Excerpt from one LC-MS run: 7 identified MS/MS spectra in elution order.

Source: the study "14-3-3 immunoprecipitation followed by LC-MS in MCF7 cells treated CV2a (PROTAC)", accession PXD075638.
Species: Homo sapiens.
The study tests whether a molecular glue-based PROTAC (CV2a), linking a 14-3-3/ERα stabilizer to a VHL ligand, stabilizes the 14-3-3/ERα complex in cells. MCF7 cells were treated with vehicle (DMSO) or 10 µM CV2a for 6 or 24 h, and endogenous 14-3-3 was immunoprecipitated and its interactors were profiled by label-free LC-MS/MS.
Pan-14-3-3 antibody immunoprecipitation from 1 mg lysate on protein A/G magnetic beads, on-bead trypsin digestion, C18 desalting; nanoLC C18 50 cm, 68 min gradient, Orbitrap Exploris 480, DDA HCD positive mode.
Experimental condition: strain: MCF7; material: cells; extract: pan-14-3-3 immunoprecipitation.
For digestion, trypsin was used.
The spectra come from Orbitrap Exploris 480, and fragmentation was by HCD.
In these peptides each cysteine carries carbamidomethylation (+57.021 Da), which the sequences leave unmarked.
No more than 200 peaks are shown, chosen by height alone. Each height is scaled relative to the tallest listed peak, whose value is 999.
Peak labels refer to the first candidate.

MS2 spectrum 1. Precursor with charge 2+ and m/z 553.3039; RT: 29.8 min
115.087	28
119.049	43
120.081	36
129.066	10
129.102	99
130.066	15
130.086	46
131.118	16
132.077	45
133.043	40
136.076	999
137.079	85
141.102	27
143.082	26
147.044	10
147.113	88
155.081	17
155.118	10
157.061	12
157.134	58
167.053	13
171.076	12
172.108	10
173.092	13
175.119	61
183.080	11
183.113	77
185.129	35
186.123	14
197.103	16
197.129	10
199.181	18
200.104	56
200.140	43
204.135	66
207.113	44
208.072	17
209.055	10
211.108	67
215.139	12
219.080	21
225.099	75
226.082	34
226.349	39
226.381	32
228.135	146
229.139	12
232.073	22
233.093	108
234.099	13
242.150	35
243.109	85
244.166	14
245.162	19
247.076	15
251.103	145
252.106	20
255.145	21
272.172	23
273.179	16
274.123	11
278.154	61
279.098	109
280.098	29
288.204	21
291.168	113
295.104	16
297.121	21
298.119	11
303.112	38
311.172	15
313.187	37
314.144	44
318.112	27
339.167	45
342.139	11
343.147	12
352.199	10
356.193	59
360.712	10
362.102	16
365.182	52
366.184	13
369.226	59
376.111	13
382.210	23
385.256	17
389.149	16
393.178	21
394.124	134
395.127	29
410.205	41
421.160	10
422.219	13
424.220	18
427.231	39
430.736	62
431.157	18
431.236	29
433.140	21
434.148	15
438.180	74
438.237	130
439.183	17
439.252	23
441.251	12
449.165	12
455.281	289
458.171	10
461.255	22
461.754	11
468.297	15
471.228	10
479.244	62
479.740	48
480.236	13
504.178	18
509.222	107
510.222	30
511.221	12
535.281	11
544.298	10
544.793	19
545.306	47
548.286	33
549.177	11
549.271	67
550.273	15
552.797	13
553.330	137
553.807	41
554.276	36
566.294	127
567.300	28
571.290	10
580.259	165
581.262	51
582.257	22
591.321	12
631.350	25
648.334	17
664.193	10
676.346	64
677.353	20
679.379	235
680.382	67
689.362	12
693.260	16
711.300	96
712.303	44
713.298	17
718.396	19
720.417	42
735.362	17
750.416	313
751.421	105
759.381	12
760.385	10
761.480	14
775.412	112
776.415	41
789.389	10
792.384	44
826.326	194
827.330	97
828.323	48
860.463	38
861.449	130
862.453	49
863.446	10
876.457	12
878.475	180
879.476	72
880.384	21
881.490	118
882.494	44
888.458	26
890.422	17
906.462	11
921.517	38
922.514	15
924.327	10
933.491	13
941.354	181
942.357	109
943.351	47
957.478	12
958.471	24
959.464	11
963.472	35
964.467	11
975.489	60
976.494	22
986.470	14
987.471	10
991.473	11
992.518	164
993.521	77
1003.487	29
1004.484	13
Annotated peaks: 147.113 y1 +K; 204.135 y2 +G; 291.168 y3 +S; 438.237 y4 +F; 566.294 y5 +Q; 679.379 y6 +L; 750.416 y7 +A; 878.475 y8 +Q; 992.518 y9 +N; 228.135 b2 +IN; 356.193 b3 +Q; 427.231 b4 +A; 129.102 y1-H2O; 130.086 y1-NH3; 186.123 y2-H2O; 548.286 y5-H2O; 549.271 y5-NH3; 860.463 y8-H2O; 861.449 y8-NH3; 430.736 y8-H2O++; 975.489 y9-NH3; 211.108 b2-NH3; 339.167 b3-NH3; 410.205 b4-NH3; 200.140 a2; 544.298 parent-H2O++; 544.793 parent-NH3++; 313.187 internal QAL; 314.144 internal NQA; 120.081 immonium F; 229.139 b2 isotope; 431.236 y8-H2O++ isotope; 550.273 y5-NH3 isotope; 567.300 y5 isotope; 680.382 y6 isotope; 751.421 y7 isotope; 862.453 y8-NH3 isotope; 879.476 y8 isotope; 976.494 y9-NH3 isotope; 993.521 y9 isotope
Candidates:
  INQALQFSGK 99%
Looks chimeric with: YDDMAACMK (2+, m/z 552.71): 278.154 y2; 279.098 b2; 394.124 b3; 509.222 y4; 580.259 y5; 711.300 y6; 826.326 y7; 941.354 y8

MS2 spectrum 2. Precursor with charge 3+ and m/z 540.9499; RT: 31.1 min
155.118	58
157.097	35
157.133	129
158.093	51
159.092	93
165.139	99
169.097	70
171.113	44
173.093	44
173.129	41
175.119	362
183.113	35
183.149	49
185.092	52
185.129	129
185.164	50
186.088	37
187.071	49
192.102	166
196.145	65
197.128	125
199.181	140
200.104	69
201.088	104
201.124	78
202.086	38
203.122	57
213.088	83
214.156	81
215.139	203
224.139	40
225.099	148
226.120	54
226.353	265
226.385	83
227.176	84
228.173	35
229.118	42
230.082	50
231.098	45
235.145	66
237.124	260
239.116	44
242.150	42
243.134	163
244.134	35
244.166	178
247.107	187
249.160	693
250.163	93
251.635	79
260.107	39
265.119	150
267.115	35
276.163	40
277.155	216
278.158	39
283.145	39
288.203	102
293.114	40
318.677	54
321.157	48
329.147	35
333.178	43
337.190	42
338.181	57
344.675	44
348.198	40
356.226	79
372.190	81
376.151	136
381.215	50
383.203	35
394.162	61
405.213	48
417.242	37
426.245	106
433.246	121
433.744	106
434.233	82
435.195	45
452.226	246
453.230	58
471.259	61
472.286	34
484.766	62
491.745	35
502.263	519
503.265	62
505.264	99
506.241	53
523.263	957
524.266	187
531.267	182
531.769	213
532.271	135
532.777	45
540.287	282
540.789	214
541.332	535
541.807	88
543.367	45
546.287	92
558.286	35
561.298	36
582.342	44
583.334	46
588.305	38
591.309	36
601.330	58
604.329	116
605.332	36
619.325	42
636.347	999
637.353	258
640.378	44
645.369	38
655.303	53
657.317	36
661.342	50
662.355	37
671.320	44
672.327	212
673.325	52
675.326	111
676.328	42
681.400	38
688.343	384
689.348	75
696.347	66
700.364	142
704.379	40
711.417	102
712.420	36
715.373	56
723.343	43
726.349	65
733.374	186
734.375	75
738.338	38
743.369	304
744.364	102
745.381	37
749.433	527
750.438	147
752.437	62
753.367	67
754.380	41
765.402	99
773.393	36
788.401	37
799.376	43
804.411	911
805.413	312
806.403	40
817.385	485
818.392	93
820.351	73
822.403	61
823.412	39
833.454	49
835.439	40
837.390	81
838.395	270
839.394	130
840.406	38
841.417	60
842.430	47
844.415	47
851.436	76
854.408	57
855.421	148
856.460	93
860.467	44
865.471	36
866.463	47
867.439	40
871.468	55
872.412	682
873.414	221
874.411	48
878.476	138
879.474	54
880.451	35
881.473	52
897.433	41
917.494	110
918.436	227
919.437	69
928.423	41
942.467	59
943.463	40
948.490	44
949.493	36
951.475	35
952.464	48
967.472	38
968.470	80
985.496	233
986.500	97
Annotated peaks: 175.119 y1 +R; 338.181 y2 +Y; 452.226 y3 +N; 523.263 y4 +A; 636.347 y5 +L; 318.677 y5++; 749.433 y6 +I; 878.476 y7 +E; 228.173 b2 +KV; 356.226 b3 +Q; 471.259 b4 +D; 558.286 b5 +S; 672.327 b6 +N; 743.369 b7 +A; 372.190 b7++; 872.412 b8 +E; 985.496 b9 +I; 158.093 y1-NH3; 321.157 y2-NH3; 435.195 y3-NH3; 506.241 y4-NH3; 619.325 y5-NH3; 860.467 y7-H2O; 655.303 b6-NH3; 726.349 b7-NH3; 854.408 b8-H2O; 968.470 b9-NH3; 715.373 a7; 844.415 a8; 453.230 y3 isotope; 524.266 y4 isotope; 637.353 y5 isotope; 673.325 b6 isotope; 750.438 y6 isotope; 873.414 b8 isotope; 874.411 b8 2nd isotope; 879.474 y7 isotope; 986.500 b9 isotope
Candidates:
  KVQDSNAEILANYR 99%
Looks chimeric with: YTEWPTER (2+, m/z 541.25): 265.119 b2; 394.162 b3; 405.213 y3; 502.263 y4; 688.343 y5; 817.385 y6; 918.436 y7

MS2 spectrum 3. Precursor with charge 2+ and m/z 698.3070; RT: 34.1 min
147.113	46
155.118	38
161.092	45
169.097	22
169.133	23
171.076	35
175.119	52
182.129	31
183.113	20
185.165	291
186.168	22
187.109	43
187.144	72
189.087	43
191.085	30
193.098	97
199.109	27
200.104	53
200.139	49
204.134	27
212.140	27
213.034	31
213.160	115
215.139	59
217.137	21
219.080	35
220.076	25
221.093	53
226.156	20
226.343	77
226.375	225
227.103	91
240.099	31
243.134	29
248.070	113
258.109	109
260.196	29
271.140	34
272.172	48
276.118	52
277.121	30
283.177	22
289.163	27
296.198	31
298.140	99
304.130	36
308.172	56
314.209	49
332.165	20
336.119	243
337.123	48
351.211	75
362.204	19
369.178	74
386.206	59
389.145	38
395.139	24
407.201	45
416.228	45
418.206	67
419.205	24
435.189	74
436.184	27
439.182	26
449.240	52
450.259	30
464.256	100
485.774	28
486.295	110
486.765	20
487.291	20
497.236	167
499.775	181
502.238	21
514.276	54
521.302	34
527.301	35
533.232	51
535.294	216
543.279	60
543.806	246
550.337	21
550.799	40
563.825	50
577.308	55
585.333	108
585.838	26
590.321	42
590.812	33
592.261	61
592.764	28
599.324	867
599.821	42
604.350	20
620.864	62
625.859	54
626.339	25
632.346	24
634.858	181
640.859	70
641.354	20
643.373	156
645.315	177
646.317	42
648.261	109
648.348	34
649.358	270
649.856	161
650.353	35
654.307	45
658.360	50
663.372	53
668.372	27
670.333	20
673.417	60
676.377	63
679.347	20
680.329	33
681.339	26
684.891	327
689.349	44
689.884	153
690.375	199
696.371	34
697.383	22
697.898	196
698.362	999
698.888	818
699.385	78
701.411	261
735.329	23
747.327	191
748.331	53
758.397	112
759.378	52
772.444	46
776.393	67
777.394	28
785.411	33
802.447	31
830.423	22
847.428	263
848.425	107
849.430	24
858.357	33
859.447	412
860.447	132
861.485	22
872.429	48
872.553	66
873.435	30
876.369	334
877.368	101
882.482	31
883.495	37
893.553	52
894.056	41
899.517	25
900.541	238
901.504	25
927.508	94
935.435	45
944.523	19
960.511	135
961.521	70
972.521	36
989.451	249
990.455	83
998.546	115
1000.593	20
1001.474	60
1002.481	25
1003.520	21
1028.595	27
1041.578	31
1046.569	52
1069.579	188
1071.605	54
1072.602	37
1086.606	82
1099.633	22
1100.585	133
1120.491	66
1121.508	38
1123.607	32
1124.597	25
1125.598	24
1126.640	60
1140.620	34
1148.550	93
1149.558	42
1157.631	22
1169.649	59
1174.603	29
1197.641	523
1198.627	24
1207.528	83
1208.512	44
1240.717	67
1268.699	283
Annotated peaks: 175.119 y1 +R; 289.163 y3 +GG; 418.206 y4 +E; 533.232 y5 +D; 648.261 y6 +D; 747.327 y7 +V; 876.369 y8 +E; 989.451 y9 +L; 1120.491 y10 +M; 1207.528 y11 +S; 189.087 b2 +TS; 276.118 b3 +S; 858.357 y8-H2O; 171.076 b2-H2O; 258.109 b3-H2O; 389.145 b4-H2O; 502.238 b5-H2O; 161.092 a2; 748.331 y7 isotope; 877.368 y8 isotope; 990.455 y9 isotope
Candidates:
  TSSMLEVDDEGGR 90%
Looks chimeric with: GYDVIAQAQSGTGK (2+, m/z 697.85): 147.113 y1; 204.134 y2; 221.093 b2; 336.119 b3; 362.204 y4; 435.189 b4; 776.393 y8; 847.428 y9; 960.511 y10; 1174.603 y12

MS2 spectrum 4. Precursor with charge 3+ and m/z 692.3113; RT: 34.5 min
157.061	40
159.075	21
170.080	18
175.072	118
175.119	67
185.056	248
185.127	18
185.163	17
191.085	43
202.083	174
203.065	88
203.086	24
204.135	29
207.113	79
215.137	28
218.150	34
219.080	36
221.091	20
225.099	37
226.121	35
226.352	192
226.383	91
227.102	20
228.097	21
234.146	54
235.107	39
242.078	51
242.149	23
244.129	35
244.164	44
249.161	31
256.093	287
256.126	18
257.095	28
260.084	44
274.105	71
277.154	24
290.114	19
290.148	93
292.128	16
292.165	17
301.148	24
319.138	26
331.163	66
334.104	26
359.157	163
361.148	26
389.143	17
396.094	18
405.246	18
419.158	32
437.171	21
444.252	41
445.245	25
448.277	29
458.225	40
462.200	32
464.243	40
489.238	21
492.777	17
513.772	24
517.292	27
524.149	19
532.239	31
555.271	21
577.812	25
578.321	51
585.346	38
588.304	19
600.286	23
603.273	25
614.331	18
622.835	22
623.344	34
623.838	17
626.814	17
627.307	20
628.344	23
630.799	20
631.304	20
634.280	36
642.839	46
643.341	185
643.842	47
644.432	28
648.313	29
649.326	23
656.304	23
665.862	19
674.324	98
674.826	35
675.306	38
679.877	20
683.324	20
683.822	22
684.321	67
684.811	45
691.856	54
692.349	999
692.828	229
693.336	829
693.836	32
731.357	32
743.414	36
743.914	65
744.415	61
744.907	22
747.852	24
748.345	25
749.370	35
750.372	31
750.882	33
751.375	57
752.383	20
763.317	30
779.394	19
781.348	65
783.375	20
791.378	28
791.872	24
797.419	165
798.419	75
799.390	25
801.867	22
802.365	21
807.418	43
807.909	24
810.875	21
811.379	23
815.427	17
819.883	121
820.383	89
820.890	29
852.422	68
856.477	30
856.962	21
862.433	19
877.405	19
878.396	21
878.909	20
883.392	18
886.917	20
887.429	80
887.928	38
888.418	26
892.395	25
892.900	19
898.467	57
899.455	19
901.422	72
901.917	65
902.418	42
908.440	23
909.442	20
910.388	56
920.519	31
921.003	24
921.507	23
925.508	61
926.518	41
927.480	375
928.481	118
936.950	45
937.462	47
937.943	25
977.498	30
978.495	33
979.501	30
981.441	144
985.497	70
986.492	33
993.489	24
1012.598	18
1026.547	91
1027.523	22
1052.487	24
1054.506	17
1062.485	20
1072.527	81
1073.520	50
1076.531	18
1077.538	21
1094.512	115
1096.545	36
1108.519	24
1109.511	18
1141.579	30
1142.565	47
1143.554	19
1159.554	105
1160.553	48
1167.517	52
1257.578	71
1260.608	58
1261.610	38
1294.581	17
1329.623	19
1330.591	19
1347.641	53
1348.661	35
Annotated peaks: 234.146 y2 +SK; 448.277 y4 +TL; 585.346 y5 +H; 797.419 y7 +PD; 898.467 y8 +T; 985.497 y9 +S; 1072.527 y10 +S; 1159.554 y11 +S; 1260.608 y12 +T; 630.799 y12++; 1347.641 y13 +S; 674.324 y13++; 747.852 y14++ +F; 791.378 y15++ +S; 819.883 y16++ +G; 901.422 y17++ +Y; 936.950 y18++ +A; 203.065 b2 +DS; 274.105 b3 +A; 437.171 b4 +Y; 779.394 y7-H2O; 1054.506 y10-H2O; 1329.623 y13-H2O; 810.875 y16-H2O++; 811.379 y16-NH3++; 185.056 b2-H2O; 256.093 b3-H2O; 419.158 b4-H2O; 175.072 a2; 292.128 internal AYG; 257.095 b3-H2O isotope; 631.304 y12++ isotope; 674.826 y13++ isotope; 791.872 y15++ isotope; 798.419 y7 isotope; 820.383 y16++ isotope; 820.890 y16++ 2nd isotope; 901.917 y17++ isotope; 902.418 y17++ 2nd isotope; 986.492 y9 isotope; 1160.553 y11 isotope; 1261.610 y12 isotope
Candidates:
  DSAYGSFSTSSSTPDHTLSK 99%

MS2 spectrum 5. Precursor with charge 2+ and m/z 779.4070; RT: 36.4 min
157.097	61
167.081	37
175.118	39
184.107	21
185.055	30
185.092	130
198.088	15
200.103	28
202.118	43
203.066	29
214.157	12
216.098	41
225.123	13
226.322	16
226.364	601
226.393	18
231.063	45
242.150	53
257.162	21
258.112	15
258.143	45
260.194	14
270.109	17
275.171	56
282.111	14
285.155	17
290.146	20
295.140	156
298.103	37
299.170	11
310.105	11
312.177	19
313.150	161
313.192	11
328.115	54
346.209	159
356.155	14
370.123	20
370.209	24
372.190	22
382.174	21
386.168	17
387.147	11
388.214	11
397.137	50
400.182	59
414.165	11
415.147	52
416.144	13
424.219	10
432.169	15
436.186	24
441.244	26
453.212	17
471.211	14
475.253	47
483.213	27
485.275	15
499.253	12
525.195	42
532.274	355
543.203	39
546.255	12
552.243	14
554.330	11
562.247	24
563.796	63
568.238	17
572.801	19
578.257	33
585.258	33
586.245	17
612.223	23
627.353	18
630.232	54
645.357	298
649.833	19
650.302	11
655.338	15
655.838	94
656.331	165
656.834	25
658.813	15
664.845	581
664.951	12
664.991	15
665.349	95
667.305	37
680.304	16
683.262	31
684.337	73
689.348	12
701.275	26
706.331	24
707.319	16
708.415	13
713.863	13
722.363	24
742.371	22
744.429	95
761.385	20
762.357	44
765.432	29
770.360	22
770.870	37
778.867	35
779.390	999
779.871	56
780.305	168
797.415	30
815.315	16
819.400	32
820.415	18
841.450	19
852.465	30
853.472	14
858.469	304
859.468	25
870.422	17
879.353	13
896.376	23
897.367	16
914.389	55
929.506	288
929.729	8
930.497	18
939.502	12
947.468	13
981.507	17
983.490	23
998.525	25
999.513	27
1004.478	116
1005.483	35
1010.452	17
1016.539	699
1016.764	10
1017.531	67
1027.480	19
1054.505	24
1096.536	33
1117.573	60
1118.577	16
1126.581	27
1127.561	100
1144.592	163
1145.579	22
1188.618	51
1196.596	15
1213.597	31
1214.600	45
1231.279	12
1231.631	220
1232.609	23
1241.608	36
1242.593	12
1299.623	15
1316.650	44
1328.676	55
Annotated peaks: 436.186 y3 +CEK; 578.257 y5 +AA; 706.331 y6 +Q; 819.400 y7 +L; 947.468 y8 +Q; 1004.478 y9 +G; 1117.573 y10 +L; 1188.618 y11 +A; 1316.650 y12 +Q; 242.150 b2 +LQ; 370.209 b3 +Q; 441.244 b4 +A; 554.330 b5 +L; 258.143 y2-H2O; 1299.623 y12-NH3; 649.833 y12-H2O++; 713.863 y13-H2O++; 225.123 b2-NH3; 424.219 b4-NH3; 214.157 a2; 1005.483 y9 isotope; 1118.577 y10 isotope
Candidates:
  LQQALGQLQAACEK 90%
Looks chimeric with: DDPSQSANVLGEAQK (2+, m/z 779.87): 231.063 b2; 275.171 y2; 328.115 b3; 346.209 y3; 415.147 b4; 475.253 y4; 532.274 y5; 543.203 b5; 630.232 b6; 645.357 y6; 701.275 b7; 744.429 y7; 815.315 b8; 858.469 y8; 914.389 b9; 929.506 y9; 1016.539 y10; 1144.592 y11; 1231.631 y12; 1328.676 y13

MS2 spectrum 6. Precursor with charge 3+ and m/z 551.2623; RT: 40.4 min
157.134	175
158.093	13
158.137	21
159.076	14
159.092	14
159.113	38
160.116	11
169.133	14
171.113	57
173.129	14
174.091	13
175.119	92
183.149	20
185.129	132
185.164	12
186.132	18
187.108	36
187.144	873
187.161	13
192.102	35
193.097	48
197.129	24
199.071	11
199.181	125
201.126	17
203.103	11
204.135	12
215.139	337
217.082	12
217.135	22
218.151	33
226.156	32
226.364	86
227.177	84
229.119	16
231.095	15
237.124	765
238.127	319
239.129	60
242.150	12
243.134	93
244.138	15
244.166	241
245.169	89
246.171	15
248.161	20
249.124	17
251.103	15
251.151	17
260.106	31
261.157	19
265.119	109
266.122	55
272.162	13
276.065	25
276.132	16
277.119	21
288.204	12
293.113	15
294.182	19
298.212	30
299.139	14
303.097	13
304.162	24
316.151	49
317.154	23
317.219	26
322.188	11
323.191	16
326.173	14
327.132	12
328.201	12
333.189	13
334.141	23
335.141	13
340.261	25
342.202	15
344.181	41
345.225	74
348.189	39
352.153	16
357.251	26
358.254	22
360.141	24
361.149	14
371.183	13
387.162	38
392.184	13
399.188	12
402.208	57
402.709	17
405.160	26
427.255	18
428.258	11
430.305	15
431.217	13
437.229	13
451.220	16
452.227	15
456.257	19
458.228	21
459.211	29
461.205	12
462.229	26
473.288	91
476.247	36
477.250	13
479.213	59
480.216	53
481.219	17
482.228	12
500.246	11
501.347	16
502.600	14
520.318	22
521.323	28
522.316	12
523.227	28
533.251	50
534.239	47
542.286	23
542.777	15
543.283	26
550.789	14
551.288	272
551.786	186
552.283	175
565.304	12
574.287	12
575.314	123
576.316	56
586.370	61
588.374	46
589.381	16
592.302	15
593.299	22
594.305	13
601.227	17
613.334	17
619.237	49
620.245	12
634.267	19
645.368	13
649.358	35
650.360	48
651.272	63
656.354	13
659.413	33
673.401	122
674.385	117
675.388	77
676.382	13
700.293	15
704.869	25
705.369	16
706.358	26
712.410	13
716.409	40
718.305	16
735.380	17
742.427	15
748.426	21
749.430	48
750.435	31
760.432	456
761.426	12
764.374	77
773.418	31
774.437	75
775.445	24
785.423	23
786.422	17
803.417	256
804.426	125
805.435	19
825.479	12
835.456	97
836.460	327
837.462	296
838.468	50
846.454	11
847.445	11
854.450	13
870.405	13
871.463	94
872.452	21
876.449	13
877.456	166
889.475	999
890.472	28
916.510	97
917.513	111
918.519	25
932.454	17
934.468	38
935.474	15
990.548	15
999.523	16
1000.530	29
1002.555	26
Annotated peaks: 218.151 y2 +AK; 317.219 y3 +V; 159.113 y3++; 430.305 y4 +I; 501.347 y5 +A; 588.374 y6 +S; 659.413 y7 +A; 774.437 y8 +D; 934.468 y9 +C; 260.106 b2 +MQ; 361.149 b3 +T; 619.237 b5 +EE; 718.305 b6 +V; 201.126 y2-NH3; 601.227 b5-H2O; 700.293 b6-H2O; 589.381 y6 isotope; 620.245 b5 isotope; 775.445 y8 isotope; 935.474 y9 isotope
Candidates:
  MQTEEVCDASAIVAK 90%
Looks chimeric with: TYSVEYLPK (2+, m/z 550.28): 244.166 y2; 265.119 b2; 352.153 b3; 357.251 y3; 451.220 b4; 649.358 y5; 748.426 y6; 835.456 y7

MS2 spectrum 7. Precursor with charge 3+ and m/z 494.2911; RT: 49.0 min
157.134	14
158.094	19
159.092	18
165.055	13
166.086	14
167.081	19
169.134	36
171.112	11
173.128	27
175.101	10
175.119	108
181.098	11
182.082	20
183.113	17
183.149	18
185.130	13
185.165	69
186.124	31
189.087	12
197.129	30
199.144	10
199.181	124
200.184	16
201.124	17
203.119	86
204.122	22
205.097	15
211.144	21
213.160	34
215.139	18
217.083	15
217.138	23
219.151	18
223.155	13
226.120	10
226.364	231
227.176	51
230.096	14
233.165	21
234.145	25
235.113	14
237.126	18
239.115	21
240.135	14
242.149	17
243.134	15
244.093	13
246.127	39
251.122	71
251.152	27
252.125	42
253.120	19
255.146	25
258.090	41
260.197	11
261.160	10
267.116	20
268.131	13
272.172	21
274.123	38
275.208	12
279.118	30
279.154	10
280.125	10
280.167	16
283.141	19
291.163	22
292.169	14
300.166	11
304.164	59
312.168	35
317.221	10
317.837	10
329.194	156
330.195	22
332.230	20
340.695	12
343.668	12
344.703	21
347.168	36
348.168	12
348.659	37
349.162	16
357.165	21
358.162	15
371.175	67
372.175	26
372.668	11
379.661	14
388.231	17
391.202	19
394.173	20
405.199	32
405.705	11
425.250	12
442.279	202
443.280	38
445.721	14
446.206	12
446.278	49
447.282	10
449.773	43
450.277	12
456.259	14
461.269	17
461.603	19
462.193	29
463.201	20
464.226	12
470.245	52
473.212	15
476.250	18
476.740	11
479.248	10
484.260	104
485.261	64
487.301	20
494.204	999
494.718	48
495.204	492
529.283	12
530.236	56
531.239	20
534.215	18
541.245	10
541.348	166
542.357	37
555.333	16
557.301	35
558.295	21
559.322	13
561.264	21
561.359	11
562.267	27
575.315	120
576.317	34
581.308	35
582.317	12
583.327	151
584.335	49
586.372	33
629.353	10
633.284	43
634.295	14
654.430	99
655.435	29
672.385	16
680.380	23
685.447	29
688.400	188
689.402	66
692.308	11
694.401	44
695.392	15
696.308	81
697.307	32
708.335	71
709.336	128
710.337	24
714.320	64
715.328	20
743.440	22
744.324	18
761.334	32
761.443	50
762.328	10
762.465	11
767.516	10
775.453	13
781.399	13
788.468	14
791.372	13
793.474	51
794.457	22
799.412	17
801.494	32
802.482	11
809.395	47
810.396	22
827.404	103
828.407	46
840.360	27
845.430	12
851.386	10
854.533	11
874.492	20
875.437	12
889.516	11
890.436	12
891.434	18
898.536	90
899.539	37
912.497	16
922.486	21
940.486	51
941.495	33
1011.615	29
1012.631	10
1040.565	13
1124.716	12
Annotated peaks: 275.208 y2 +KK; 332.230 y3 +G; 446.278 y4 +N; 575.315 y5 +E; 688.400 y6 +I; 344.703 y6++; 898.536 y8 +PI; 449.773 y8++; 1011.615 y9 +L; 1124.716 y10 +I; 461.269 y12+++ +PC; 197.129 b2 +VP; 470.245 b4 +CI; 583.327 b5 +L; 680.380 b6 +P; 557.301 y5-H2O; 558.295 y5-NH3; 279.154 y5-H2O++; 775.453 b7-H2O; 169.134 a2; 555.333 a5; 300.166 internal NGK; 371.175 internal PCI; 484.260 internal PCIL; 694.401 internal PCILPI; 372.175 internal PCI isotope; 447.282 y4 isotope; 450.277 y8++ isotope; 461.603 y12+++ isotope; 485.261 internal PCIL isotope; 576.317 y5 isotope; 584.335 b5 isotope; 689.402 y6 isotope; 899.539 y8 isotope
Candidates:
  VPCILPIIENGKK 99%
Looks chimeric with: FMFVDGDR (2+, m/z 493.72): 175.119 y1; 279.118 b2; 347.168 y3; 462.193 y4; 561.264 y5; 697.307 b6; 708.335 y6